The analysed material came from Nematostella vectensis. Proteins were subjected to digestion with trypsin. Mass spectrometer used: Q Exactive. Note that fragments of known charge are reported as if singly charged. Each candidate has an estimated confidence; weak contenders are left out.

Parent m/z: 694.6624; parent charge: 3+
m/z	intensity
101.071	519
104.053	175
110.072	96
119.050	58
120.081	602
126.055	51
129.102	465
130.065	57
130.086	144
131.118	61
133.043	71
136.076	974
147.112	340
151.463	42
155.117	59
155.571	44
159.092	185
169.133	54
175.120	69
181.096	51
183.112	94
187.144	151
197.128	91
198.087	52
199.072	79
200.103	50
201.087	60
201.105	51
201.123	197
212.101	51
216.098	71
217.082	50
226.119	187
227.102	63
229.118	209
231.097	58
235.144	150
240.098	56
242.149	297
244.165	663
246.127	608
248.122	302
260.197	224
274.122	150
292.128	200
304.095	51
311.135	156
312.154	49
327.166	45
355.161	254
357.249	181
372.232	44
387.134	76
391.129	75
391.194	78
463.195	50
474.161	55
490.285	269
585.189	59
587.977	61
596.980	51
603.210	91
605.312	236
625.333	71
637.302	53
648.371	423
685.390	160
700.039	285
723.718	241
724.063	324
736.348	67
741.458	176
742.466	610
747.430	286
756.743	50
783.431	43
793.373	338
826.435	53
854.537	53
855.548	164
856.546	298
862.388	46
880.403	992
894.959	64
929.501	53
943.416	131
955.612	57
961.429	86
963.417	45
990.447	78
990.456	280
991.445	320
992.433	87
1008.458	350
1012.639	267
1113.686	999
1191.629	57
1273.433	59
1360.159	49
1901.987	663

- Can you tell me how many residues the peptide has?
  Peptide length = 19 residues.

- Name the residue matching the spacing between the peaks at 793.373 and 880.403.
  The separation is 87.030, consistent with serine (S) at residue mass 87.032.

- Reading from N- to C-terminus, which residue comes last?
  K (lysine).

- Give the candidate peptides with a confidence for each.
  LDIQSGMDTIQSGMDTELK
Assignment confidence: secure, 99%

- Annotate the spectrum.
  m/z 880.403: y8
m/z 101.071: imm(Q)
m/z 129.102: y1-H2O
m/z 1008.458: y9
m/z 147.112: y1
m/z 793.373: y7
m/z 991.445: y9-NH3
m/z 990.456: y9-H2O
m/z 490.285: y4
m/z 605.312: y5
m/z 260.197: y2
m/z 229.118: b2
m/z 201.123: a2
m/z 104.053: imm(M)
m/z 130.086: y1-NH3
m/z 943.416: b9-H2O
m/z 961.429: b9
m/z 391.129: int. SGMD
m/z 736.348: y6
m/z 304.095: int. GMD
m/z 862.388: y8-H2O

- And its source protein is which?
  Uncharacterized protein (NEMVEDRAFT_v1g238827, A7RJX0), residues 155 to 173.

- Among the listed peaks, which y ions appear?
  y1, y2, y4, y5, y6, y7, y8 and y9.

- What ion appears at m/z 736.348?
  Ion y6 is the peak at m/z 736.348: the last 6 residues (MDTELK), charge 1+.

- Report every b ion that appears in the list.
  b2 and b9.